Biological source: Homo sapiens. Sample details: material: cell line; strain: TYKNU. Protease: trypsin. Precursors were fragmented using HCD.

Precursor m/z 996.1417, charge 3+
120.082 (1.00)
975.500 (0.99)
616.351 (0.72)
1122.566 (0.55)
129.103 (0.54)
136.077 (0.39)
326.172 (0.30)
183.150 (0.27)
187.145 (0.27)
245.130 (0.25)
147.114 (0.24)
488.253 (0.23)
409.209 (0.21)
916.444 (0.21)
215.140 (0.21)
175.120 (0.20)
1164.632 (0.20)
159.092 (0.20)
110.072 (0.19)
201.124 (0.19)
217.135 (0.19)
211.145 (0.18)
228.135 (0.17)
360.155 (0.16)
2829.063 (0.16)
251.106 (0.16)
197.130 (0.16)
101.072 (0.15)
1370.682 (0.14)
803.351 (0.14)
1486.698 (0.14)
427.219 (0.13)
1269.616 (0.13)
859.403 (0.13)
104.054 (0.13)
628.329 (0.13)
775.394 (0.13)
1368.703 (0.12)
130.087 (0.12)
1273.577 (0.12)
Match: STAGGDSVQIC[Carbamidomethyl]TNPLDTFFPFDPC[Carbamidomethyl]VLK
Reliability: 90%
Mods: carbamidomethylation on C11 and carbamidomethylation on C24
Precursor error: +4.8 ppm
Matched intensity: 65%
Bonds covered: 7 of 26
From protein: RNA polymerase I-specific transcription initiation factor RRN3 (RRN3, Q9NYV6)
Position in protein: 542-568
Protein's organism: Homo sapiens
Observed mass: 2985.403 Da
Stretches of unproven order: S1-Q9, C11-D16, T17-F18, P20-D22, P23-L26
What each peak is: y1 (147.11) | y5 (616.35) | y8 (975.50) | y8++ (488.25) | y9 (1122.57) | y11 (1370.68) | b9 (803.35) | b10 (916.44) | y1-H2O (129.10) | y1-NH3 (130.09) | internal-PL-CO (183.15) | internal-PL (211.15) | internal-FP-CO (217.14) | internal-VQ (228.14) | internal-FP (245.13) | internal-PLD (326.17) | internal-PFD (360.16) | internal-PLDT (427.22) | Imm-Q (101.07) | Imm-F (120.08)